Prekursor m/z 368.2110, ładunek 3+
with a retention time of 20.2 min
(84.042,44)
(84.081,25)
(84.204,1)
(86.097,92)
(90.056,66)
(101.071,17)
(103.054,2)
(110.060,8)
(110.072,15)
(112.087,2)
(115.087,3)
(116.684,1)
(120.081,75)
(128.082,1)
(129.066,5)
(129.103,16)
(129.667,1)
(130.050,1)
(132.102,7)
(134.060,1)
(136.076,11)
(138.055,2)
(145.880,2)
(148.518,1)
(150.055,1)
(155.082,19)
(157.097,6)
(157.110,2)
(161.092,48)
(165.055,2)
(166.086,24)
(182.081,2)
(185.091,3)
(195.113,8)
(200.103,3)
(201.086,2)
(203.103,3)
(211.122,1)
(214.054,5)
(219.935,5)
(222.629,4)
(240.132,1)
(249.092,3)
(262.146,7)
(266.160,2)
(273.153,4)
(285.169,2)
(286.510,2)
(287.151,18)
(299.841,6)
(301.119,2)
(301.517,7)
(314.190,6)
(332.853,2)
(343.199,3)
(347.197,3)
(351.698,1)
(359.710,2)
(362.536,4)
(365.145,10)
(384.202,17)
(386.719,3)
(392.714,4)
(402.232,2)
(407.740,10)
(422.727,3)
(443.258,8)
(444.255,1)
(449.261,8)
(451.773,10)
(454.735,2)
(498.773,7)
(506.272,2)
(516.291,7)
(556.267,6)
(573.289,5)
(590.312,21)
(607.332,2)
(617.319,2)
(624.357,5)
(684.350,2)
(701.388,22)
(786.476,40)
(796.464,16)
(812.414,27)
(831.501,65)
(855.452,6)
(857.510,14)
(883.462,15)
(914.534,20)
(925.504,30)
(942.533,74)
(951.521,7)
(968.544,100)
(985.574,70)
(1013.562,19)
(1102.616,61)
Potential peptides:
1. RMREKLQAA, 0.99
Chemical formula: C45H83N17O13S | Theoretical neutral mass: 1101.6077 Da | Error: +3.1 ppm | Explained intensity: 46% | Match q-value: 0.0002 | Source protein: Coiled-coil and C2 domain-containing protein 2A (CC2D2A, Q9P2K1) | Organism: Homo sapiens | Measured neutral mass: 1101.611 Da | Residues the ladder does not order: R1-R3
Matched peaks:
- Imm-K-NH3, 84.08
- Imm-L/I, 86.10
- y1, 90.06
- Imm-Q, 101.07
- Imm-R-NH3, 112.09
- y2, 161.09
- b3^2+, 222.63
- b4^2+, 287.15
- precursor-NH3^3+, 362.54
- y4, 402.23
- b6^2+, 407.74
- b3, 444.26
- b8-NH3^2+, 498.77
- b4-NH3, 556.27
- b4, 573.29
- b5, 701.39
- b6-H2O, 796.46
- a7, 914.53
- b7-NH3, 925.50
- b7, 942.53
- a8, 985.57
- b8, 1013.56
- precursor, 1102.62

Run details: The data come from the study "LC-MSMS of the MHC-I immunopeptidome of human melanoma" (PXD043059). Sample organism: Homo sapiens. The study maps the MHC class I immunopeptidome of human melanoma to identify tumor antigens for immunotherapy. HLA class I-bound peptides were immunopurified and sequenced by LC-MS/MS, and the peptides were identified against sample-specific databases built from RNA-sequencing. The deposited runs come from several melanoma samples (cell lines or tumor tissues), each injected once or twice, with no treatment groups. Was there a digestion step? No, the peptides were measured without protease treatment. The instrument was orbitrap.